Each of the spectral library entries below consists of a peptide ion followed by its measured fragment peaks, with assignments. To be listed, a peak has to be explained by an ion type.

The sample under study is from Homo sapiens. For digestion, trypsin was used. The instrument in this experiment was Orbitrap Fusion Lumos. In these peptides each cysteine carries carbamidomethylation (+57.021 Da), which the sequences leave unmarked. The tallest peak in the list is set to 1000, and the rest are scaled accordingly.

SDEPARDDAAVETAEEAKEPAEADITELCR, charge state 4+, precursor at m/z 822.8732
175.119 109 [y1]
200.138 157 [internal AK]
201.086 118 [internal AE]
448.232 306 [y3]
514.711 125 [b10++]
577.272 423 [y4]
678.320 1000 [y5]
791.399 381 [y6]
886.354 109 [b8]
906.432 319 [y7]
957.385 282 [b9]
977.459 299 [y8]
1007.947 309 [b19++]
1028.421 946 [b10]
1088.488 108 [y9-H2O]
1106.506 175 [y9]
1127.487 539 [b11]
1249.524 233 [b24++]
1256.542 326 [b12]
1274.588 712 [y11]
1357.611 118 [b13]
Assignment confidence: 99%

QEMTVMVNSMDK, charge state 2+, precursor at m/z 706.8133
129.102 454 [y1-H2O]
230.112 218 [a2]
240.097 272 [b2-H2O]
241.081 229 [b2-NH3]
258.108 466 [b2]
262.139 242 [y2]
480.210 205 [y4]
594.252 484 [y5]
693.320 565 [y6]
697.812 494 [p-H2O++]
824.365 1000 [y7]
923.439 620 [y8]
1024.486 411 [y9]
1155.521 497 [y10]
Assignment confidence: 99%

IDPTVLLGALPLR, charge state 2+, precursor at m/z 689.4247
171.112 80 [internal LG]
175.118 65 [y1]
181.097 174 [internal PT-H2O]
199.107 154 [internal PT]
201.123 70 [a2]
229.118 57 [b2]
296.124 61 [internal DPT-H2O]
298.176 207 [a3]
314.135 37 [internal DPT]
368.229 117 [y3-NH3]
383.265 72 [internal VLLG]
385.256 176 [y3]
409.208 99 [b4-H2O]
411.260 185 [internal PTVL]
413.203 43 [internal DPTV]
427.218 21 [b4]
498.340 91 [y4]
508.276 79 [b5-H2O]
524.344 59 [internal PTVLL]
526.287 135 [b5]
569.377 122 [y5]
575.371 71 [y11++]
621.360 23 [b6-H2O]
626.398 1000 [y6]
639.371 110 [b6]
739.482 698 [y7]
752.455 22 [b7]
852.565 805 [y8]
951.632 286 [y9]
1052.681 151 [y10]
1149.732 209 [y11]
1264.762 35 [y12]
Assignment confidence: 99%